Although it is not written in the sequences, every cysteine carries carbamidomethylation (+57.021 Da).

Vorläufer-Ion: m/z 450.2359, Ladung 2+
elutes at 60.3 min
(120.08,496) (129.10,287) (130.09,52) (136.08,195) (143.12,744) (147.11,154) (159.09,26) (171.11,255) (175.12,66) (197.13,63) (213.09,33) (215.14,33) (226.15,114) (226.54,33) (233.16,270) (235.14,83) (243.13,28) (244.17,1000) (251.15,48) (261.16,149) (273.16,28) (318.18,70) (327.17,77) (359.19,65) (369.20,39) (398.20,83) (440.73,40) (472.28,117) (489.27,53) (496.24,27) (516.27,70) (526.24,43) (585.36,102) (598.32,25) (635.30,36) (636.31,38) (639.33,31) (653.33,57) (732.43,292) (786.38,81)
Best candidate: IGMSIHLE 80%
Measured neutral mass: 898.457 Da
Peak annotations: 143.12 a2 | 171.11 b2 | 243.13 y2-H2O | 398.20 y3 | 598.32 y5 | 639.33 b6 | 786.38 y7

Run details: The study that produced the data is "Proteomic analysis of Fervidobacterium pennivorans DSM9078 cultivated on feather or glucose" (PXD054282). In terms of species, the sample is from Fervidobacterium pennivorans DSM 9078. Conditions of this sample: strain: DSM 9078; genome: CP003260. Proteins were proteolysed with trypsin. Instrument = Orbitrap Exploris 480.